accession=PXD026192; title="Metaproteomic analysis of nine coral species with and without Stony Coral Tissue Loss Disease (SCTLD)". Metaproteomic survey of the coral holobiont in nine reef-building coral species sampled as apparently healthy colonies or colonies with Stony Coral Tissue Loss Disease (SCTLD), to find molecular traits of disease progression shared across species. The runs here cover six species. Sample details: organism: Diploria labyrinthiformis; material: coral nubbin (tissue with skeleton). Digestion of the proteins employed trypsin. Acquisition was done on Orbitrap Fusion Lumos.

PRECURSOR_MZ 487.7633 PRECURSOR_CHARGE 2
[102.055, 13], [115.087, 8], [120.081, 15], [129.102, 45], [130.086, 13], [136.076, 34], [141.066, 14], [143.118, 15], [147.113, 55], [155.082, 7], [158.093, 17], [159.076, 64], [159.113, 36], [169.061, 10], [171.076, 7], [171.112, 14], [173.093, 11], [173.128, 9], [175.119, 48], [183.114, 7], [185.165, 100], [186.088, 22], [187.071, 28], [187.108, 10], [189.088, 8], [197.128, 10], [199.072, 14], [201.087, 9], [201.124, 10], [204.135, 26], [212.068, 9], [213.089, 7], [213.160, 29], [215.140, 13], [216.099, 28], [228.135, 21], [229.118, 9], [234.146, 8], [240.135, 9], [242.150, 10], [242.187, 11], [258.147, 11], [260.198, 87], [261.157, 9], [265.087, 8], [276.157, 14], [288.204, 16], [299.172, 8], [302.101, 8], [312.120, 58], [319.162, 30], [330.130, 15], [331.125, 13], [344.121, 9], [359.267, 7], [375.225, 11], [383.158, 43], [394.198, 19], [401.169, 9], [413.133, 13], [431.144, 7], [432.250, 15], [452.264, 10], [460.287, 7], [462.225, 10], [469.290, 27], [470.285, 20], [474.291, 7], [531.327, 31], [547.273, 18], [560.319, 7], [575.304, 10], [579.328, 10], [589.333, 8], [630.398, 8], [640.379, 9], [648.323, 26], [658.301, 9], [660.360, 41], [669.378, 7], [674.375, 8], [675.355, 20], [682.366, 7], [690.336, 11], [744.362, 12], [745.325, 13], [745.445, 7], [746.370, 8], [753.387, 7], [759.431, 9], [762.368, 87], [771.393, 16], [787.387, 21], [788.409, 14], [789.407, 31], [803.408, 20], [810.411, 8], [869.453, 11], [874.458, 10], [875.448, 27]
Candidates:
* VLNTN(deam)IDGK	0.99
Error: +4.1 ppm
Precursor neutral mass: 973.512 Da
Fragment assignments: y1 at 147.113, y2 at 204.135, y3 at 319.162, y4 at 432.250, y5 at 547.273, y6 at 648.323, y7 at 762.368, y8 at 875.448, b2 at 213.160, b7 at 771.393, y1-H2O at 129.102, y1-NH3 at 130.086, y2-NH3 at 187.108, y7-H2O at 744.362, b7-H2O at 753.387, b8-H2O at 810.411, a2 at 185.165, internal-NTN(deam) at 331.125, internal-N(deam)IDG at 401.169